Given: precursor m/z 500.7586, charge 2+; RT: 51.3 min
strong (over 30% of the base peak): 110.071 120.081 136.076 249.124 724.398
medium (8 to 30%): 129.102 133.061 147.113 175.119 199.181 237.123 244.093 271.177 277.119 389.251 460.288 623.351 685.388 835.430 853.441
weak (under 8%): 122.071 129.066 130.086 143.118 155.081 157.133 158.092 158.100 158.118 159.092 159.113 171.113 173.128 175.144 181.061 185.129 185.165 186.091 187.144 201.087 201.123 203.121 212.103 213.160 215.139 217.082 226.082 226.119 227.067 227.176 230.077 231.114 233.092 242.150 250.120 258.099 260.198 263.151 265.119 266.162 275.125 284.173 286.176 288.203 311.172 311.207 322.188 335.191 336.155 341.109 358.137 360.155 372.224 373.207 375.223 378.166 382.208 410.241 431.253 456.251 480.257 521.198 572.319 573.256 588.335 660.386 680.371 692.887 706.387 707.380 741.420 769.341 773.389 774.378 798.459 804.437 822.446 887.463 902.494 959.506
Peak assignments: 175.119 y1 +R, 288.203 y2 +L, 389.251 y3 +T, 460.288 y4 +A, 623.351 y5 +Y, 724.398 y6 +T, 853.441 y7 +E, 277.119 b2 +FE, 378.166 b3 +T, 158.092 y1-NH3, 271.177 y2-NH3, 372.224 y3-NH3, 706.387 y6-H2O, 835.430 y7-H2O, 360.155 b3-H2O, 249.124 a2, 187.144 TL-CO internal, 215.139 TL internal, 237.123 TY-CO internal, 265.119 TY internal, 286.176 ATL internal, 336.155 TYA internal, 120.081 immonium F, 136.076 immonium Y
ID: FETYATLR
Match probability: 99%
PTMs: none | Molecular formula: C46H69N11O14 | Calculated mass: 999.5025 Da | Precursor mass error: +0.1 ppm | Share of listed intensity explained: 51% | Bond coverage: 7 of 7 | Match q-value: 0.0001 | Protein match: FliA/WhiG family RNA polymerase sigma factor (GQ588_11525, A0A857DKI1) | Protein's organism: Dehalobacter restrictus | Neutral mass: 999.503 Da

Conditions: Derived from Dehalobacter restrictus. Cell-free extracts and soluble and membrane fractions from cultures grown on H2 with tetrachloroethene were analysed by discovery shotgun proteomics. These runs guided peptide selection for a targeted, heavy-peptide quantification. Proteins were subjected to digestion with trypsin. Acquired on Orbitrap Exploris 480 with HCD.